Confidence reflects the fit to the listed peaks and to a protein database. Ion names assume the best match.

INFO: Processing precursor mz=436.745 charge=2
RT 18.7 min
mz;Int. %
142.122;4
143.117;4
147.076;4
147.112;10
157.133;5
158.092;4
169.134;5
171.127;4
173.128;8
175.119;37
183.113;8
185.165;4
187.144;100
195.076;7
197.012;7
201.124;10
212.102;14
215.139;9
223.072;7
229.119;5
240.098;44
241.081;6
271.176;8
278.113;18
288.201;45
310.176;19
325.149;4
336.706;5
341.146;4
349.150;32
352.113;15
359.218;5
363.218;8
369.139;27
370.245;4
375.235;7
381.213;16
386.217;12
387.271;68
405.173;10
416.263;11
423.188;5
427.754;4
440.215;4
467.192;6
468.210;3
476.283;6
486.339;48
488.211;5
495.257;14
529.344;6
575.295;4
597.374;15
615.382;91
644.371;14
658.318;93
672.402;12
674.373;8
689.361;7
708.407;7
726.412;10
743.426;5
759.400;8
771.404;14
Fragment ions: y1+ = 175.119, y2+ = 288.201, y3+ = 387.271, y4+ = 486.339, y5+ = 615.382, y1-NH3+ = 158.092, y2-NH3+ = 271.176, y3-NH3+ = 370.245, y5-H2O+ = 597.374, y6-NH3+ = 726.412, y6-H2O++ = 363.218, b2-H2O+ = 240.098, b2-NH3+ = 241.081, b3-H2O+ = 369.139, b4-H2O+ = 468.210, int EV-CO = 201.124, int EV = 229.119
Possible peptides: {"EQEVVLR": 0.99}
Modified residues: none | Molecular formula: C37H65N11O13 | Matched intensity: 43% | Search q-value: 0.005 | Stretches of unproven order: E1-Q2
Apparently also in the isolation window: TLYNAYK, charge 2, m/z 436.73; its peaks: y1+ = 147.112, b2+ = 215.139, y2+ = 310.176, y3+ = 381.213, y4+ = 495.257, y5+ = 658.318, y6+ = 771.404

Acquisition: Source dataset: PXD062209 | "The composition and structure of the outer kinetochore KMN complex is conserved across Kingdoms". Species: Arabidopsis thaliana. Arabidopsis cell cultures expressing GSrhino-tagged baits; GSrhino affinity pull-down, on-bead tryptic digestion; LC-MS/MS on Q Exactive; NSAF-based filtering against a control AP-MS dataset. Recorded for this sample: material: cell suspension culture; extract: GSrhino affinity purification, on-bead digest. Digestion protease: trypsin. Acquisition instrument: Q Exactive.